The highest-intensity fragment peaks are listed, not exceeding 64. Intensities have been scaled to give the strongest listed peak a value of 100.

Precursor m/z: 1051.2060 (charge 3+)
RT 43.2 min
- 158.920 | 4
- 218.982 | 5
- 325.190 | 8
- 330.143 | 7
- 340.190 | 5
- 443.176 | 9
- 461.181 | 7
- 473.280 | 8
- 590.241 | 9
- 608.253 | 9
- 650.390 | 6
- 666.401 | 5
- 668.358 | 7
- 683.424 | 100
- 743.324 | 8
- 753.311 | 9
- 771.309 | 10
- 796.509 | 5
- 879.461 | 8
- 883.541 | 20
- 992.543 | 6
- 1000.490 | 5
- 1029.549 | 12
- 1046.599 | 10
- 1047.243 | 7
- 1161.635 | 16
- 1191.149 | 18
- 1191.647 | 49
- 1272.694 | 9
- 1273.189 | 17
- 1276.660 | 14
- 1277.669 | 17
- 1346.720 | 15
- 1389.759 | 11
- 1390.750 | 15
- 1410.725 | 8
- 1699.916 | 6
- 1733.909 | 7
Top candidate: MGGSGAFYPLNPKVDDILDDYSIPLGQIR
ID confidence: good, 90%
Chemical formula: C142H219N35O44S
Calculated mass: 3150.5696 Da
Mass error: +8.4 ppm
Explained intensity: 75%
Cleavages seen: 11 of 28
Source protein: Carbon monoxide dehydrogenase accessory protein CooC (DEACI_1306, A0A8S0X5P8)
Observed mass: 3150.596 Da
Residues whose order the peaks leave open: M1-A6, P9-I17, P24-L25, G26-R29
Assigned peaks:
- 158.920 | 4 <unknown>
- 218.982 | 5 <unknown>
- 325.190 | 8 <int(PLN)>
- 330.143 | 7 <unknown>
- 340.190 | 5 <unknown>
- 443.176 | 9 <b6-18>
- 461.181 | 7 <b6>
- 473.280 | 8 <y4>
- 590.241 | 9 <b7-18>
- 608.253 | 9 <b7>
- 650.390 | 6 <unknown>
- 666.401 | 5 <y6-17>
- 668.358 | 7 <unknown>
- 683.424 | 100 <y6>
- 743.324 | 8 <a8>
- 753.311 | 9 <b8-18>
- 771.309 | 10 <b8>
- 796.509 | 5 <y7>
- 879.461 | 8 <unknown>
- 883.541 | 20 <y8>
- 992.543 | 6 <unknown>
- 1000.490 | 5 <unknown>
- 1029.549 | 12 <unknown>
- 1046.599 | 10 <y9>
- 1047.243 | 7 <unknown>
- 1161.635 | 16 <y10>
- 1191.149 | 18 <y21^2>
- 1191.647 | 49 <y21^2+i>
- 1272.694 | 9 <y22^2>
- 1273.189 | 17 <y22^2+i>
- 1276.660 | 14 <y11>
- 1277.669 | 17 <y11+i>
- 1346.720 | 15 <unknown>
- 1389.759 | 11 <y12>
- 1390.750 | 15 <unknown>
- 1410.725 | 8 <unknown>
- 1699.916 | 6 <unknown>
- 1733.909 | 7 <unknown>

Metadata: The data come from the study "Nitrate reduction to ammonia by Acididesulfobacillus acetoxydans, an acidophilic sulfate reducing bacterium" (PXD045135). Sample organism: Acididesulfobacillus acetoxydans. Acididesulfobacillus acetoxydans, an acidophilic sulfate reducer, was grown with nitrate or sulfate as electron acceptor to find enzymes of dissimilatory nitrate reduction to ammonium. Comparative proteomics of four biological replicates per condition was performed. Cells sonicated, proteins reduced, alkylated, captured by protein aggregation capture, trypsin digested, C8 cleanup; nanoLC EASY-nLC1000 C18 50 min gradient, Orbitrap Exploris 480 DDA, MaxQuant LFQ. Recorded for this sample: strain: DSM 29876; material: cells; medium: anoxic basal medium with glycerol and yeast extract; time: mid-exponential phase; treatment: sulfate as electron acceptor (20 mM sulfate). For digestion, trypsin was used. Recorded with HCD fragmentation (instrument: Orbitrap Exploris 480).